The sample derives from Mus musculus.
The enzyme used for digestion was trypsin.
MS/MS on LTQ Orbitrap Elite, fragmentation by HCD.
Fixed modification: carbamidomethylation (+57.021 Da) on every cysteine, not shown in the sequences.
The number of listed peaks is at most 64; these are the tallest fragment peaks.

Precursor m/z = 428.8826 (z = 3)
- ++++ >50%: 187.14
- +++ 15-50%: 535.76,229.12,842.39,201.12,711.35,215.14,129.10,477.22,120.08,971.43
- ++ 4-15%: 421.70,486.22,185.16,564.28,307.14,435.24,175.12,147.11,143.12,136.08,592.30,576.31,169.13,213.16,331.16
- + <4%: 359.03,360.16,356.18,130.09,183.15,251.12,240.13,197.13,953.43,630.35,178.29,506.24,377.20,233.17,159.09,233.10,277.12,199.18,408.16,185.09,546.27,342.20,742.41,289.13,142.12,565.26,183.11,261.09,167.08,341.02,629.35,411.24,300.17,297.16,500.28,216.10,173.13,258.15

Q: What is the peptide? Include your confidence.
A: TLVEMFEKCK 99%

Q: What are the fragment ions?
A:
- y1, 147.11
- y2, 307.14
- y3, 435.24
- y4, 564.28
- y5, 711.35
- y5++, 356.18
- y6, 842.39
- y6++, 421.70
- y7, 971.43
- y7++, 486.22
- y8++, 535.76
- y9++, 592.30
- b2, 215.14
- y1-H2O, 129.10
- y1-NH3, 130.09
- y2-H2O, 289.13
- y4-H2O, 546.27
- y7-H2O, 953.43
- y7-H2O++, 477.22
- b2-H2O, 197.13
- a2, 187.14
- internal LV-CO, 185.16
- internal VE-CO, 201.12
- internal LV, 213.16
- internal VE, 229.12
- internal EM-CO, 233.10
- internal EK-H2O, 240.13
- internal EK, 258.15
- internal EM, 261.09
- internal FE, 277.12
- internal LVE, 342.20
- internal VEM, 360.16
- internal EMF, 408.16
- imm. F, 120.08

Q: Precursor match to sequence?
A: We calculate m/z 428.8824, so the error is +0.5 ppm.

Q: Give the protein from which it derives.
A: Steroid 17-alpha-hydroxylase/17,20 lyase (Cyp17a1, P27786), residues 241 to 250.

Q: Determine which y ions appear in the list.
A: y1, y2, y3, y4, y5, y6, y7, y8 and y9.